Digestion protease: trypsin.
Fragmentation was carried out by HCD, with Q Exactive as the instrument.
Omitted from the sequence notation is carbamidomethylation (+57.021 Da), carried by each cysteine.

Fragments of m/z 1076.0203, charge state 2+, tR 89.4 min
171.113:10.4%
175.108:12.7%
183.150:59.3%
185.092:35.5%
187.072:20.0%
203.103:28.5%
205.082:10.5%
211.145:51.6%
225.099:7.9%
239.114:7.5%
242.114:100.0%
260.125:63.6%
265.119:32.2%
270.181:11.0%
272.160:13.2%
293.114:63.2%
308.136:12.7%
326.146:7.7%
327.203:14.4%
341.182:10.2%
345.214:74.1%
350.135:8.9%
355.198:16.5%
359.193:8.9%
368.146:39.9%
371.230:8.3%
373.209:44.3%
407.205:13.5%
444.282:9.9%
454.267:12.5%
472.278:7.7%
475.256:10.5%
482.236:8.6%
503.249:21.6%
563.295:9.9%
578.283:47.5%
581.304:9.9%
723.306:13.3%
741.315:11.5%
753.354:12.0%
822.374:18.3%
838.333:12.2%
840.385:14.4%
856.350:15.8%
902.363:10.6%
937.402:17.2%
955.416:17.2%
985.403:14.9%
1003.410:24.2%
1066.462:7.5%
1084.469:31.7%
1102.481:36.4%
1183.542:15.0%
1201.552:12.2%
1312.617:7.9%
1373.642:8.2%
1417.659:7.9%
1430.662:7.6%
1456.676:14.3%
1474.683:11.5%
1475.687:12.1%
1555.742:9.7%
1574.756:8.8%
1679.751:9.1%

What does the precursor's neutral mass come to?
2150.026 Da [(m/z − 1.00728) × 2].

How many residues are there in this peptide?
21 amino acid residues.

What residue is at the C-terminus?
G, glycine.

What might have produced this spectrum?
{"TTGIVFDSGDGVSHTVPIYEG": 0.99}

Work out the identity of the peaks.
- 242.114: b3-H2O
- 345.214: a4
- 260.125: b3
- 293.114: internal-YE
- 183.150: internal-PI-CO
- 211.145: internal-PI
- 578.283: y5
- 373.209: b4
- 368.146: y3
- 185.092: b2-H2O
- 265.119: internal-YE-CO
- 203.103: b2
- 503.249: internal-PIYE
- 187.072: y2-H2O
- 355.198: b4-H2O
- 840.385: y16(2+)
- 1456.676: b15-H2O
- 272.160: internal-TGI
- 308.136: internal-SHT-H2O
- 175.108: a2
- 454.267: b5-H2O
- 1475.687: b15 isotope
- 1474.683: b15
- 270.181: internal-GIV
- 475.256: internal-IVFD
- 205.082: y2
- 171.113: internal-GI
- 444.282: a5
- 1555.742: b16-H2O
- 1679.751: y16
- 350.135: y3-H2O
- 371.230: internal-TGIV
- 1373.642: b14
- 1312.617: y13-H2O
- 225.099: internal-SH
- 1417.659: y14
- 326.146: internal-SHT
- 472.278: b5
- 239.114: internal-HT

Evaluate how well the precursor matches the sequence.
Taking 1076.0157 as the calculated m/z, the error equals +4.3 ppm.

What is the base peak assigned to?
Ion: b3-H2O. m/z: 242.114. Corresponds to the first 3 residues (TTG), charge 1+ after loss of water.

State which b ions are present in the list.
b2, b3, b4, b5, b14 and b15.